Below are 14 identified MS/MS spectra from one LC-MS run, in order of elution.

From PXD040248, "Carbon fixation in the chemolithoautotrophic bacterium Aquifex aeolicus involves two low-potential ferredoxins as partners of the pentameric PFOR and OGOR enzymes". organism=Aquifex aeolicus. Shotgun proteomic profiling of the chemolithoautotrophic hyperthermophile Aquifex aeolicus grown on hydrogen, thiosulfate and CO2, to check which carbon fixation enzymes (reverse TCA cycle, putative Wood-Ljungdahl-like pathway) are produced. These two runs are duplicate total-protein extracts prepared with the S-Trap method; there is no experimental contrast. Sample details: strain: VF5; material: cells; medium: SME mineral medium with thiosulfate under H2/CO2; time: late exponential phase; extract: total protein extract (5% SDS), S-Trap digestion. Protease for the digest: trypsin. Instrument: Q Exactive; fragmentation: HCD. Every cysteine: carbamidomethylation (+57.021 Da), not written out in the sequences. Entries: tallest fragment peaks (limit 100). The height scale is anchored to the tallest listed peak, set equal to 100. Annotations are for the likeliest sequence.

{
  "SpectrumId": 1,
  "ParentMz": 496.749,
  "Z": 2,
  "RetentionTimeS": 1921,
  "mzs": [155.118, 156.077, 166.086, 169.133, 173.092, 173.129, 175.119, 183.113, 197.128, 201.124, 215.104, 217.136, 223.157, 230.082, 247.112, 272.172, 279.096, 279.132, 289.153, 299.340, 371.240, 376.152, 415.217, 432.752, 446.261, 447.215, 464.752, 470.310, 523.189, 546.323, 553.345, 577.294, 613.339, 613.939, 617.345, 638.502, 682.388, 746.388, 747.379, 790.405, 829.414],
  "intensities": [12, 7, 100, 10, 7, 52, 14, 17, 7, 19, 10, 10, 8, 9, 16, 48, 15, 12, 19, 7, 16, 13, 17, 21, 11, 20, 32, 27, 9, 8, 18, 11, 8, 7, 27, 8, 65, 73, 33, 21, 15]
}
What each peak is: y(1) 175.119, b(2)-CH4SO 183.113, b(2) 247.112, y(2) 272.172, y(3) 371.240, b(3) 376.152, y(7)-CH4SO(2+) 415.217, y(7)(2+) 447.215, prec-CH4SO(2+) 464.752, y(4) 470.310, b(4) 523.189, y(5)-CH4SO 553.345, y(5) 617.345, y(6)-CH4SO 682.388, y(6) 746.388
Likeliest peptide: VM(ox)EM(ox)VVPR
Reliability: high, 99%
Calculated mass: 991.4831 Da

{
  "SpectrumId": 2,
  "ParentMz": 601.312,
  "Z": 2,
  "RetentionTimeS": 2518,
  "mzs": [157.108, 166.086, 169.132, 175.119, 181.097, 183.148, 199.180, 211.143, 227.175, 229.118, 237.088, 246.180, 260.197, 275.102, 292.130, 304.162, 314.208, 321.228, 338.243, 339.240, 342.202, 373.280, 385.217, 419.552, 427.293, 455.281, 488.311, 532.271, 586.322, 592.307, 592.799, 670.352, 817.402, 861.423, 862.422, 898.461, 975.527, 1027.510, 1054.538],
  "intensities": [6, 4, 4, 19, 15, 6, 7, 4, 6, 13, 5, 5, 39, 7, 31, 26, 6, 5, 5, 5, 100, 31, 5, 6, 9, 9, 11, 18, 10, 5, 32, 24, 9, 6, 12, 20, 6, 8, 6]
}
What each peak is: y(1)-H2O 157.108, y(1) 175.119, y(2) 304.162, b(3) 385.217, y(4) 532.271, prec-H2O(2+) 592.307, prec-NH3(2+) 592.799, b(6) 670.352, y(7) 817.402, b(8) 898.461, b(9) 1027.510
Likeliest peptide: RVEGLDVEER
Reliability: fairly high, 90%
Calculated mass: 1200.6099 Da

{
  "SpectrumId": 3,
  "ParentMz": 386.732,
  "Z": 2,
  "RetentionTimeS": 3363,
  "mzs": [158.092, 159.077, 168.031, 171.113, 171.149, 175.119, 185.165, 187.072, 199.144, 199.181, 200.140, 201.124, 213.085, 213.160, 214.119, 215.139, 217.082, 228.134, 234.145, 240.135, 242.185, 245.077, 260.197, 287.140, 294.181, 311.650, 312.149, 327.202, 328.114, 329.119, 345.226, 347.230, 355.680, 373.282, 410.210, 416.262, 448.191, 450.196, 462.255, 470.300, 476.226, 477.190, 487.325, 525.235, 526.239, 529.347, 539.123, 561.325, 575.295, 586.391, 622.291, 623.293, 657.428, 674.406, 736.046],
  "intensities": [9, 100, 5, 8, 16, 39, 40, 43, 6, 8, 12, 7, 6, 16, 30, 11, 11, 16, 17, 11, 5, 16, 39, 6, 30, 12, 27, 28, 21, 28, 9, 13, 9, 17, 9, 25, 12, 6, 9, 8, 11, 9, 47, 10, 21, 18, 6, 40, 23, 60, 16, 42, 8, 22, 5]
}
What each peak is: a(2) 159.077, b(2) 187.072, y(2)-H2O 242.185, y(2) 260.197, int. VNI 327.202, y(3) 373.282, y(4)-NH3 470.300, y(4) 487.325, y(5) 586.391, y(6) 657.428
Likeliest peptide: DAVNILK
Reliability: high, 99%
Calculated mass: 771.4491 Da

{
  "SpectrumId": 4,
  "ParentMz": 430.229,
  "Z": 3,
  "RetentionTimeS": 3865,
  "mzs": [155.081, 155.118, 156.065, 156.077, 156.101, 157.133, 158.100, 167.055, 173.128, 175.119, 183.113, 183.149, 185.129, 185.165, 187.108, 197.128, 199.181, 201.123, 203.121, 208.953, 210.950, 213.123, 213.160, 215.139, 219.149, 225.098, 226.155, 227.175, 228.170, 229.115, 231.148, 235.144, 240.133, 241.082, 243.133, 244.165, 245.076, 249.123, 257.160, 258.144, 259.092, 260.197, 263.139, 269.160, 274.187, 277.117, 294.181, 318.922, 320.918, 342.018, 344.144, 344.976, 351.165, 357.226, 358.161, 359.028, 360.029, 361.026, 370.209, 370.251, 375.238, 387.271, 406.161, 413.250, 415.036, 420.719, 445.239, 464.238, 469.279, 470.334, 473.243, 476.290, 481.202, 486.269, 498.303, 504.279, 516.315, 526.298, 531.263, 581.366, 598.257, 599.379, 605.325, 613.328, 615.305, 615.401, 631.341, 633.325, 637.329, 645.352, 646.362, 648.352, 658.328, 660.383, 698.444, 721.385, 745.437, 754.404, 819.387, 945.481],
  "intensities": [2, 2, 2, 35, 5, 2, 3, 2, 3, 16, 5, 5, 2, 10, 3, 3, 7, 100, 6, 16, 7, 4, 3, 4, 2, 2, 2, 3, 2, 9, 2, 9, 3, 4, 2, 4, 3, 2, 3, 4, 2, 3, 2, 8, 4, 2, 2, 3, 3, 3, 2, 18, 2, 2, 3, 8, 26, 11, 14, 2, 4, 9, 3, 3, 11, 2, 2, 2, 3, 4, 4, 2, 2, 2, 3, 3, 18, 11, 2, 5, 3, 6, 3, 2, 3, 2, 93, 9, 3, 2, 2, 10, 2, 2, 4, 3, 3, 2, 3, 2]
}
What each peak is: y(1) 156.077, b(2) 228.170, y(4)(2+) 235.144, y(2) 269.160, b(3)-H2O 357.226, y(3) 370.209, b(3) 375.238, y(4) 469.279, a(4) 476.290, b(4)-H2O 486.269, b(4) 504.279, y(5) 526.298, a(5) 605.325, b(5) 633.325, y(6)-H2O 637.329, b(7) 819.387
Likeliest peptide: KVFEEEGVTLH isolated at M+1
Reliability: fairly high, 90%
Calculated mass: 1286.6507 Da

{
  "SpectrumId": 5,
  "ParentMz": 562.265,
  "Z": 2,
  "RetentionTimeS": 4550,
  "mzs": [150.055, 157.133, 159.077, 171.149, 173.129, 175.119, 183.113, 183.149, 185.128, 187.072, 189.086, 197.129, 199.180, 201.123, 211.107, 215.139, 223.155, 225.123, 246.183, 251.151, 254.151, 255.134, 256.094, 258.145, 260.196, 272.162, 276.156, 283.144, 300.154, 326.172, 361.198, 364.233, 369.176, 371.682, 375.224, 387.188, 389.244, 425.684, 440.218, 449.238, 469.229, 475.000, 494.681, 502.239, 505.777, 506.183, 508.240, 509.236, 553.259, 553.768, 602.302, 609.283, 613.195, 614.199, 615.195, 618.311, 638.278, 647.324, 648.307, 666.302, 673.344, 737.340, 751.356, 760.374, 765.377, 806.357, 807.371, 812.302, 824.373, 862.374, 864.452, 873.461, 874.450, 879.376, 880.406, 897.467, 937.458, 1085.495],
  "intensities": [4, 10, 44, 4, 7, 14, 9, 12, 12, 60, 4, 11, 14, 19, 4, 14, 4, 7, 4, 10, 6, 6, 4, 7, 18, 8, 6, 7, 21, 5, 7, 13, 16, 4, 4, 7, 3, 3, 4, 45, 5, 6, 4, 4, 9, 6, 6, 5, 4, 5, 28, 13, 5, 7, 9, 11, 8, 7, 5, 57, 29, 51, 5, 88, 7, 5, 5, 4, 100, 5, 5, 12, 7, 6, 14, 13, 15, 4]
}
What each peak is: int. AL-CO 157.133, a(2) 159.077, int. LS-CO 173.129, y(1) 175.119, int. LS-H2O 183.113, int. AL 185.128, b(2) 187.072, int. LS 201.123, a(3) 272.162, b(3) 300.154, y(2) 361.198, y(6)(2+) 369.176, b(4) 387.188, b(5)-H2O 440.218, y(8)(2+) 469.229, y(3) 508.240, prec-H2O(2+) 553.259, y(5)-CH4SO 602.302, y(4) 609.283, y(5) 666.302, y(6)-CH4SO 673.344, y(6) 737.340, y(7)-CH4SO 760.374, y(7)-H2O 806.357, y(7) 824.373, y(8)-CH4SO 873.461, y(8) 937.458
Likeliest peptide: DALSAGTM(ox)WR
Reliability: high, 99%
Calculated mass: 1122.5128 Da

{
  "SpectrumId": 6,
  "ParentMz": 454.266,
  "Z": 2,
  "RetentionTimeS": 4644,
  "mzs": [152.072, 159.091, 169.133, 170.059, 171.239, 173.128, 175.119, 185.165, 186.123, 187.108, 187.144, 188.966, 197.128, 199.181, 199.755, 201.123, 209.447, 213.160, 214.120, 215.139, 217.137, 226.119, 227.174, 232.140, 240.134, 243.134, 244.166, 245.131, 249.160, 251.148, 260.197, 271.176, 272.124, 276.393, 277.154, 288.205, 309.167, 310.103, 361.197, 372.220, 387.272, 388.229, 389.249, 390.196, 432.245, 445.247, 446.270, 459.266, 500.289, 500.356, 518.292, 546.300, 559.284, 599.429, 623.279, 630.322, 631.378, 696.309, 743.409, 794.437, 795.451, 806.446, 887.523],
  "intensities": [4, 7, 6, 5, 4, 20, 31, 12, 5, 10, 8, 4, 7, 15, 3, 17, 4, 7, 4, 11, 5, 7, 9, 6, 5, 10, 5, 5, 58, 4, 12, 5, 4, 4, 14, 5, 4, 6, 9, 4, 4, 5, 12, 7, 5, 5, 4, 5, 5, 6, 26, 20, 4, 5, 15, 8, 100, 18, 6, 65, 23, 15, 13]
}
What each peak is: y(1) 175.119, int. TL-CO 187.144, int. TL-H2O 197.128, int. TL 215.139, int. LE 243.134, a(2) 249.160, y(2)-NH3 271.176, b(2) 277.154, y(2) 288.205, y(3)-NH3 372.220, y(3) 389.249, y(4)-H2O 500.289, y(4) 518.292, y(5) 631.378, y(6) 794.437
Likeliest peptide: IYLETLR
Reliability: high, 99%
Calculated mass: 906.5175 Da
Probable second peptide in the scan: KPFGEALASAVNR (3+, m/z 453.92): y(3) 388.229, y(4) 459.266, y(5) 546.300, b(5) 559.284, b(6) 630.322, b(7) 743.409

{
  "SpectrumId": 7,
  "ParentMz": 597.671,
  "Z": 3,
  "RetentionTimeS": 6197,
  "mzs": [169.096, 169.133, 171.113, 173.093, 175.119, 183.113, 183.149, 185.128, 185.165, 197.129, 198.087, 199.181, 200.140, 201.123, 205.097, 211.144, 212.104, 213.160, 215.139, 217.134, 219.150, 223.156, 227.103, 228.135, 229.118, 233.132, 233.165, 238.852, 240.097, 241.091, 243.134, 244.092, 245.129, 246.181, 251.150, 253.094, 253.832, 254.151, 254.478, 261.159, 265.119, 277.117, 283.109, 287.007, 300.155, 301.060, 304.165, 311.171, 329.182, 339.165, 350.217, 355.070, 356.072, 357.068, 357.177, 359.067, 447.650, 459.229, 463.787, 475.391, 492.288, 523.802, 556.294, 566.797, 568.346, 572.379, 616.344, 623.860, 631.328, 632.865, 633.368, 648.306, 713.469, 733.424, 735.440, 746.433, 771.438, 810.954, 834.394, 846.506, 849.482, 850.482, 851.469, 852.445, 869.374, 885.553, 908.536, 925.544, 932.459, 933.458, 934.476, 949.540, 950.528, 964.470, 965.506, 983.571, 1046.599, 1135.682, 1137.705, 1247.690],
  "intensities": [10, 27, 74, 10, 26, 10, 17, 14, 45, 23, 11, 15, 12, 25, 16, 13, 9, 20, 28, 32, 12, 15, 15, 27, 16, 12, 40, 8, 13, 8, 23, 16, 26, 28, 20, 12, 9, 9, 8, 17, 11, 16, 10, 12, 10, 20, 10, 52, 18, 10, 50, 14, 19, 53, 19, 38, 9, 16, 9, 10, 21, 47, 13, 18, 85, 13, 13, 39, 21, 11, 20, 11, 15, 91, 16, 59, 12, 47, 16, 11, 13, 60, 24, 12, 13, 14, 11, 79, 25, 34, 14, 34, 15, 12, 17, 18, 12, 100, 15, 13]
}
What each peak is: b(2) 171.113, int. GGI 228.135, int. EGG 244.092, y(2) 246.181, b(3) 300.155, a(4) 329.182, b(4)-H2O 339.165, b(4) 357.177, y(10)(2+) 568.346, y(11)-H2O(2+) 623.860, y(11)(2+) 632.865, y(6) 713.469, y(14)(2+) 746.433, y(15)(2+) 810.954, y(8) 925.544, y(10) 1135.682, y(11)-NH3 1247.690
Likeliest peptide: GLEGGIEPLPDRPTLVK
Reliability: high, 99%
Calculated mass: 1789.9938 Da

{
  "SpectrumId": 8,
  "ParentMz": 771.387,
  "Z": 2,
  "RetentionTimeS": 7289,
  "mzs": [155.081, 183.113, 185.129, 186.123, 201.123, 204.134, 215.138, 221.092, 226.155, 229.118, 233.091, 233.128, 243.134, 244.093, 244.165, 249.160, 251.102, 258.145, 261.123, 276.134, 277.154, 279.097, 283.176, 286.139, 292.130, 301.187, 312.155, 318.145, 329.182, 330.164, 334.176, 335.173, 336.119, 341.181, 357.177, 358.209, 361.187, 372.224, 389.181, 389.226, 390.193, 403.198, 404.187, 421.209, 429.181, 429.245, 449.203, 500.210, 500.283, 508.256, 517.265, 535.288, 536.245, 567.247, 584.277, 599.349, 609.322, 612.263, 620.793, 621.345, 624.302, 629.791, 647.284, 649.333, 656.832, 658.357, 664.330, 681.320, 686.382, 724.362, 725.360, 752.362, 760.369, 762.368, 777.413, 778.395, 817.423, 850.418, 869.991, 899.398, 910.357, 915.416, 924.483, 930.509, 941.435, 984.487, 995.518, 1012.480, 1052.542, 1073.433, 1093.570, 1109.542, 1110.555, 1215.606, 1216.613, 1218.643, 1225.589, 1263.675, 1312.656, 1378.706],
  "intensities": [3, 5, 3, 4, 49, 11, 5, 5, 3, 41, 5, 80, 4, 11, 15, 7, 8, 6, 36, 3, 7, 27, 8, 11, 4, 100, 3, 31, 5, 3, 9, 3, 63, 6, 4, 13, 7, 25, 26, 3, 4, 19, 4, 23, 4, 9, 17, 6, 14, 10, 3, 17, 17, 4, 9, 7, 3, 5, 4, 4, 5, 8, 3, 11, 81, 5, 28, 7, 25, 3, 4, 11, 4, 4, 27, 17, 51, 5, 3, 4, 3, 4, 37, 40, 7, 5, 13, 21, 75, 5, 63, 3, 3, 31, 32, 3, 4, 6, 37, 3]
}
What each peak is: y(2)-H2O 226.155, y(2) 244.165, a(2) 251.102, int. SVA 258.145, b(2) 279.097, int. DGI 286.139, int. SVAA 329.182, int. GIY 334.176, b(3) 336.119, y(3)-NH3 341.181, y(3) 358.209, a(4) 421.209, y(4) 429.245, b(4) 449.203, y(5) 500.283, y(6) 599.349, b(5) 612.263, y(7) 686.382, y(8) 817.423, y(9) 930.509, y(10) 1093.570, y(12) 1263.675, y(13) 1378.706
Likeliest peptide: YDGIYIMSVAANPK
Reliability: high, 99%
Calculated mass: 1540.7596 Da
Probable second peptide in the scan: VEPYGAFIEYAPGK (2+, m/z 770.89): y(2) 204.134, b(2) 229.118, y(3) 301.187, y(4) 372.224, y(5) 535.288, y(6) 664.330, y(7) 777.413, y(8) 924.483, y(9) 995.518, y(10) 1052.542, y(11) 1215.606, y(12) 1312.656

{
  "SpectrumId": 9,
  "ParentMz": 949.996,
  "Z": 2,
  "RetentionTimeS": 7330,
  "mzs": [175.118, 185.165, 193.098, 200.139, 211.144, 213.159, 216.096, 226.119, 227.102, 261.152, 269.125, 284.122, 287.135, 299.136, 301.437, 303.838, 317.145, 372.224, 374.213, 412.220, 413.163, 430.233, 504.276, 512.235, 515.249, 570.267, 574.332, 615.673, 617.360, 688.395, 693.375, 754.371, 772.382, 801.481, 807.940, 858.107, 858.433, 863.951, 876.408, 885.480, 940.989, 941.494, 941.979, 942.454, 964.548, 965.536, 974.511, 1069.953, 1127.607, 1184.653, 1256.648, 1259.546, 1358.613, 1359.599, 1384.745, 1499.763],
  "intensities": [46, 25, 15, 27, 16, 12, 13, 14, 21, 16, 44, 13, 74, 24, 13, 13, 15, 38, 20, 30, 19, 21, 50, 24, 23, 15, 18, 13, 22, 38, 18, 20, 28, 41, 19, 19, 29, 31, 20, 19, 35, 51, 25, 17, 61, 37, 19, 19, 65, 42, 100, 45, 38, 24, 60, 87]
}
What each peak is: y(1) 175.118, int. TN 216.096, b(3)-H2O 269.125, b(3) 287.135, y(4) 504.276, b(5) 515.249, y(5) 617.360, y(6) 688.395, b(7)-H2O 754.371, b(7) 772.382, y(7) 801.481, y(14)(2+) 863.951, prec-H2O(2+) 940.989, prec-H2O(2+) isotope 941.494, y(8) 964.548, y(9) 1127.607, y(10) 1256.648, y(11) 1384.745, y(12) 1499.763
Likeliest peptide: ATNIDKEYYLAITLDR
Reliability: high, 99%
Calculated mass: 1897.9785 Da

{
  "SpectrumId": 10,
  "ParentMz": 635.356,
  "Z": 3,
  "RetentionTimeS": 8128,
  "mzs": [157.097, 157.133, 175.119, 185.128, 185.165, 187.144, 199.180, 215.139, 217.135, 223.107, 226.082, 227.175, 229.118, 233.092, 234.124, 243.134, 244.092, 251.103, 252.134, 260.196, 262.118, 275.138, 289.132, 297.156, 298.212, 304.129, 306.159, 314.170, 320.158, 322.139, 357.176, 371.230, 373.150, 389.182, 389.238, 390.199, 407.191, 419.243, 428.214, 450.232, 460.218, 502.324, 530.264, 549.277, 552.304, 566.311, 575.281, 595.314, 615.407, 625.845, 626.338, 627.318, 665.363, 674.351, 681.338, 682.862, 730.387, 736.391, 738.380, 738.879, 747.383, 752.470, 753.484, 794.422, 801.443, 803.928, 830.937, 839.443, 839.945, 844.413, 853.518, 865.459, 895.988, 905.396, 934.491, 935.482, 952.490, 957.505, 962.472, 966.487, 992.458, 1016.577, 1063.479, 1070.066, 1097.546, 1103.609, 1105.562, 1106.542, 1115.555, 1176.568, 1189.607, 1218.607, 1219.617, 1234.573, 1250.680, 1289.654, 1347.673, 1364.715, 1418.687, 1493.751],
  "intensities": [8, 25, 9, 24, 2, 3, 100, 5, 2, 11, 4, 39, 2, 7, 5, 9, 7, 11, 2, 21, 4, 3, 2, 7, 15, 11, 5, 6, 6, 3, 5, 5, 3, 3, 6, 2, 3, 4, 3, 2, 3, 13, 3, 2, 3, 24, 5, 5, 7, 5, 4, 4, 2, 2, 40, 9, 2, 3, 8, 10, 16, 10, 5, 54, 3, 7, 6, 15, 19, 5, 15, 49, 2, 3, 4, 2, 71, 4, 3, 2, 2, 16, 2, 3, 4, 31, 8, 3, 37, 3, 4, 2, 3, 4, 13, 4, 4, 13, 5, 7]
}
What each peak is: int. IA-CO 157.133, int. IA 185.128, a(2) 199.180, int. LE-CO 215.139, int. SY-CO 223.107, int. EN-H2O 226.082, b(2) 227.175, int. SY-H2O 233.092, int. NF-CO 234.124, int. LE 243.134, int. EN 244.092, int. SY 251.103, y(2) 260.196, int. NF 262.118, b(3) 298.212, int. ALE 314.170, int. LEN 357.176, y(3)-H2O 371.230, y(3) 389.238, int. ALEN 428.214, y(4) 502.324, y(9)(2+) 552.304, y(5) 615.407, y(10)(2+) 625.845, y(11)-NH3(2+) 674.351, y(11)(2+) 682.862, y(12)-H2O(2+) 738.380, y(12)-NH3(2+) 738.879, y(12)(2+) 747.383, y(6) 752.470, b(7) 801.443, y(13)(2+) 803.928, y(14)-NH3(2+) 830.937, y(14)(2+) 839.443, y(14)(2+) isotope 839.945, y(7) 853.518, y(15)(2+) 895.988, y(8) 1016.577, y(9) 1103.609, y(10) 1250.680, b(11) 1289.654, y(11)-NH3 1347.673, y(11) 1364.715, y(12) 1493.751
Likeliest peptide: LIALENFSYTHILELK
Reliability: high, 99%
Calculated mass: 1903.0455 Da

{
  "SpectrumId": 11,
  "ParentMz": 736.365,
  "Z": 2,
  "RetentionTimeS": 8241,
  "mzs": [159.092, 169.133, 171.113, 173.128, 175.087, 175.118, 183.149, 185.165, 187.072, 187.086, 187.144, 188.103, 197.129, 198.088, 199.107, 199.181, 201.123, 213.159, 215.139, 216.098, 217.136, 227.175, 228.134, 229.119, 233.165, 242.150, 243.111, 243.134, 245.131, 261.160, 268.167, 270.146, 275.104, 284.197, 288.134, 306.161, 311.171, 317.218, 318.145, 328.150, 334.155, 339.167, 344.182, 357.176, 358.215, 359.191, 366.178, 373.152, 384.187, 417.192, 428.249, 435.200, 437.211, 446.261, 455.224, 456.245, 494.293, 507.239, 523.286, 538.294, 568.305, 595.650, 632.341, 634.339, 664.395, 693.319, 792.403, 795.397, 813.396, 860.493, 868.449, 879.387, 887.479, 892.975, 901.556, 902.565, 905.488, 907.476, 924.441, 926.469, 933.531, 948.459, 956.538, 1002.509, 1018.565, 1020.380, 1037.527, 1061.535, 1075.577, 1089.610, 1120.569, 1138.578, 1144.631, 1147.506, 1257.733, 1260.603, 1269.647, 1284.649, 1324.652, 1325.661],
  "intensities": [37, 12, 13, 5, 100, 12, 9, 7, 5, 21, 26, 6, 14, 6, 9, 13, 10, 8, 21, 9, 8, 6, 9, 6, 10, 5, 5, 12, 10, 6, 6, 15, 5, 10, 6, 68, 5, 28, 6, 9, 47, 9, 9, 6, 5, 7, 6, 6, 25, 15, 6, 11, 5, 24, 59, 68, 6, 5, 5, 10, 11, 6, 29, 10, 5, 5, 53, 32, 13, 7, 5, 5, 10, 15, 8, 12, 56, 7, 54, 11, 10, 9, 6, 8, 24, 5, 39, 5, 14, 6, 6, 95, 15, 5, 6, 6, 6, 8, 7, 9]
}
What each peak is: imm(W) 159.092, a(2) 306.161, y(3) 317.218, b(2) 334.155, int. TIE 344.182, int. WEG 373.152, b(3)-H2O 417.192, y(4)-H2O 428.249, b(3) 435.200, y(4) 446.261, y(5) 632.341, y(6) 795.397, y(7) 924.441, y(8) 1037.527, y(9)-H2O 1120.569, y(9) 1138.578, y(10) 1324.652, y(10) isotope 1325.661
Likeliest peptide: FWTIEYWEGIK
Reliability: high, 99%
Calculated mass: 1470.7184 Da

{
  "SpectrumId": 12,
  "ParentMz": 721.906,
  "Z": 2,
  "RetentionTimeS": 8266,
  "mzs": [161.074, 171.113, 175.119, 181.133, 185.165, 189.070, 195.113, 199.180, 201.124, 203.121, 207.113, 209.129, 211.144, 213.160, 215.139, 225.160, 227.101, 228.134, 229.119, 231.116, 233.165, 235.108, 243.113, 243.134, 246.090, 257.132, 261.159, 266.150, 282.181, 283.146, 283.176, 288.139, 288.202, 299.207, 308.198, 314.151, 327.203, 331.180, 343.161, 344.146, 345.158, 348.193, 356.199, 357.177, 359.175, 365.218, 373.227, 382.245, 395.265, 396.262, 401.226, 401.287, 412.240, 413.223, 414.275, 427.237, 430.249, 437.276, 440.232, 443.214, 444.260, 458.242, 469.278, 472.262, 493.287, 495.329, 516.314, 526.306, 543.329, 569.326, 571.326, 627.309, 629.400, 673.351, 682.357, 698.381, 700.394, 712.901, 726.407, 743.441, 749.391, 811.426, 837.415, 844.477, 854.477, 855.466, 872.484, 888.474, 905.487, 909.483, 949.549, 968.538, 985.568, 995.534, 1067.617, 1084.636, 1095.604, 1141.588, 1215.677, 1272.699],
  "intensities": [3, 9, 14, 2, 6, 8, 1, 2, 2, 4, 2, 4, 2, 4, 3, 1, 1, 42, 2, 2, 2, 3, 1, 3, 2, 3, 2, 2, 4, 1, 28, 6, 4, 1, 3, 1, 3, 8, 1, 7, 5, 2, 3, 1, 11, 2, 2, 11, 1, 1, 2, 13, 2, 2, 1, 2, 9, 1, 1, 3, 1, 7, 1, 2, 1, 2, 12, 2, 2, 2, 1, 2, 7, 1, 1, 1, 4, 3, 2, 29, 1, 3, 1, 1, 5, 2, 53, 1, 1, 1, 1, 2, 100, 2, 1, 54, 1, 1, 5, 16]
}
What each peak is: int. GM-CO 161.074, b(2) 171.113, y(1) 175.119, int. VL-CO 185.165, int. GM 189.070, int. ID-CO 201.124, int. MV-CO 203.121, int. VL 213.160, int. LE-CO 215.139, b(3) 228.134, int. ID 229.119, int. MV 231.116, int. LE 243.134, int. GMV 288.139, y(2) 288.202, a(4) 331.180, int. NID 343.161, int. LEN 357.177, b(4) 359.175, y(3) 401.287, a(5) 430.249, b(5)-H2O 440.232, b(5) 458.242, y(8)(2+) 493.287, y(4) 516.314, a(6) 543.329, b(6) 571.326, y(5) 629.400, b(7)-H2O 682.357, prec-H2O(2+) 712.901, y(6) 743.441, y(7)-H2O 854.477, y(7) 872.484, b(9)-H2O 909.483, y(8)-NH3 968.538, y(8) 985.568, y(9)-NH3 1067.617, y(9) 1084.636, y(10) 1215.677, y(11) 1272.699
Likeliest peptide: GLGMVLENIDLIR
Reliability: high, 99%
Calculated mass: 1441.7963 Da

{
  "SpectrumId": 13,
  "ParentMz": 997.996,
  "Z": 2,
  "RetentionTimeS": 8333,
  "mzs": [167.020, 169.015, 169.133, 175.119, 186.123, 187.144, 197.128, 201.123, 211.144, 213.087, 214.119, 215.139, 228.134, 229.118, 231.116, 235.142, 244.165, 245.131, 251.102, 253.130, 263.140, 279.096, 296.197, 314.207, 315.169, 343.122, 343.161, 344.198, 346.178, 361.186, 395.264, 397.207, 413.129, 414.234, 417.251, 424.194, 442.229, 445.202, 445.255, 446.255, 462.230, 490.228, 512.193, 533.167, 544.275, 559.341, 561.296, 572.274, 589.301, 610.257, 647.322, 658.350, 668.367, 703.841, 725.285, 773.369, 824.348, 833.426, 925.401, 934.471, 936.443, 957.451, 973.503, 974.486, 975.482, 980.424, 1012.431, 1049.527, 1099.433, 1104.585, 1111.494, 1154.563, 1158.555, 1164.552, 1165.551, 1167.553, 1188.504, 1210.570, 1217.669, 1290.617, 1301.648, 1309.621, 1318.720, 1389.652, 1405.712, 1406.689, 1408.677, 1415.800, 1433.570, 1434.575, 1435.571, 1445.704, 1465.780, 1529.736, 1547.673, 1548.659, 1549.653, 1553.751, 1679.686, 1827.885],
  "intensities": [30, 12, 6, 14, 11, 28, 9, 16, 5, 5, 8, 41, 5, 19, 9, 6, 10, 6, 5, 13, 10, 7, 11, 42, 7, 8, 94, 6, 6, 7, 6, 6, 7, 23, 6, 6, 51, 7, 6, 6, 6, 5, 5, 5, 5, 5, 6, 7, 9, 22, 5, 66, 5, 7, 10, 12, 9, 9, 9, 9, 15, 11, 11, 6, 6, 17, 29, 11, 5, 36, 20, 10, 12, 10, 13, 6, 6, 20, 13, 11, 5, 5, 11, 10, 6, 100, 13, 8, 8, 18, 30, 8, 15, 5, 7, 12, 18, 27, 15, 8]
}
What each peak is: y(1) 175.119, b(4)-H2O 413.129, b(5)-H2O 512.193, y(12)-NH3(2+) 544.275, y(7) 647.322, y(9) 833.426, y(10) 934.471, y(12) 1104.585, y(13) 1217.669, y(14) 1318.720, y(15) 1465.780
Likeliest peptide: EEDGVFTIGLTSVAAAMAGR
Reliability: fairly high, 90%
Calculated mass: 1993.9779 Da

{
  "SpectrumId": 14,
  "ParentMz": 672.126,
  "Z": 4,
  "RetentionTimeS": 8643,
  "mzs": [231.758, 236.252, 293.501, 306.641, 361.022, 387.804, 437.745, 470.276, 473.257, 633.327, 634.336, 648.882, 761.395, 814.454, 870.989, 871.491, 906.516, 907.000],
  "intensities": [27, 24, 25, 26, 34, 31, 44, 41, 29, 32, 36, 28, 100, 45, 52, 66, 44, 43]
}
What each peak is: b(7)(2+) 437.745, b(4) 470.276, b(8)(2+) 473.257, b(5) 633.327, b(6) 761.395, y(15)(2+) 814.454, y(16)(2+) 870.989, y(16)(2+) isotope 871.491, y(17)(2+) 906.516
Likeliest peptide: REIAYQIALALLDEVKDLENAGIK
Reliability: fairly high, 90%
Calculated mass: 2684.4749 Da